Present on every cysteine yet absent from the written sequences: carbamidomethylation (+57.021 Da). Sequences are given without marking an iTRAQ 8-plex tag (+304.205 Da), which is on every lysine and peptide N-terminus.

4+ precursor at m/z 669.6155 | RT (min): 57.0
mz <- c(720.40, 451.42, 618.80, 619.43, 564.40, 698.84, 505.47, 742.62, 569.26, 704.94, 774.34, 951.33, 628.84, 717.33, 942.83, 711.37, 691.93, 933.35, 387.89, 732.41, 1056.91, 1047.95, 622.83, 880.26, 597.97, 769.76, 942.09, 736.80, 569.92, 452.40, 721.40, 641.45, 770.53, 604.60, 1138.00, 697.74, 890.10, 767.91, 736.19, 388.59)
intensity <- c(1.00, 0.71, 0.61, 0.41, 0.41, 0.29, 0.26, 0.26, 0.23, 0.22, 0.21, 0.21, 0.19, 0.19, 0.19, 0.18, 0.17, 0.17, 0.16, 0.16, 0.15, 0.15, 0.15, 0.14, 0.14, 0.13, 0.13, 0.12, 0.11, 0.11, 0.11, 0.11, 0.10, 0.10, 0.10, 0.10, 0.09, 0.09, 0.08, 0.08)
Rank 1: AIDIYEQVGTSAM[+15.9949]DSPLLK
Estimated confidence: 0.99
Calculated monoisotopic mass: 2674.4349 Da
Intensity explained: 56%
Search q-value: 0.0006
Ions assigned: y4++ 387.89, y1 451.42, y1 isotope 452.40, y2 564.40, y8++ 597.97, b8++ 618.80, y9++ 641.45, y10++ 691.93, b10++ 697.74, b4 717.33, y11++ 720.40, b11-H2O++ 732.41, b12-H2O++ 767.91, y12++ 769.76, y4 774.34, b5 880.26, b15++ 951.33, b17++ 1056.91

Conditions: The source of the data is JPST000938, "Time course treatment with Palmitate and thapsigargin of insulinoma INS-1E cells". The specimen is from Rattus rattus. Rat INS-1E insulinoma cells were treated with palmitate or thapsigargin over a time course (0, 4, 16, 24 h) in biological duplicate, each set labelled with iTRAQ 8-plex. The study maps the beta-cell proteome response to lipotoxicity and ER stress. The protease used was trypsin. For these measurements the instrument was LTQ Orbitrap Velos and fragmentation was done by CID. Fragment m/z values are accurate only to about 0.5.